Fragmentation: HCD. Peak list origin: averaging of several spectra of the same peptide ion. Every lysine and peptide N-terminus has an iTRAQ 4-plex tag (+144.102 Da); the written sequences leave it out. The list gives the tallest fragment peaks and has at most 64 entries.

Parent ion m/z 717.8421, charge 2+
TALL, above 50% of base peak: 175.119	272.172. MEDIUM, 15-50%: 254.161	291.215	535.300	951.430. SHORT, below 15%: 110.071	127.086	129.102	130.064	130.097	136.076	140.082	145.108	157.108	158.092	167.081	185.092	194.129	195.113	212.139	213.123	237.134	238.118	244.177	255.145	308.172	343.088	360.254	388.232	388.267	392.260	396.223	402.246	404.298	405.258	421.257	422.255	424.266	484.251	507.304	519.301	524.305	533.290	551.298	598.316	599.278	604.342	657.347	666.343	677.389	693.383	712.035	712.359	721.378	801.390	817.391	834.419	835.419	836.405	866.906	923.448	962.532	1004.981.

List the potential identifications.
VYQWDDPDPR
How sure: confident, 99%

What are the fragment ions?
| m/z | ion |
|---|---|
| 136.076 | Y immonium |
| 145.108 | cleaved tag |
| 157.108 | y1-H2O |
| 158.092 | y1-NH3 |
| 175.119 | y1 |
| 244.177 | b1 |
| 254.161 | y2-H2O |
| 255.145 | y2-NH3 |
| 272.172 | y2 |
| 484.251 | y4 |
| 507.304 | a3 |
| 535.300 | b3 |
| 599.278 | y5 |
| 693.383 | a4 |
| 721.378 | b4 |
| 836.405 | b5 |
| 923.448 | a6 |
| 951.430 | b6 |

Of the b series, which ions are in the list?
b1, b3, b4, b5 and b6.

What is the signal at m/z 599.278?
At m/z 599.278 the ion is y5, which denotes the last 5 residues (DPDPR), charge 1+.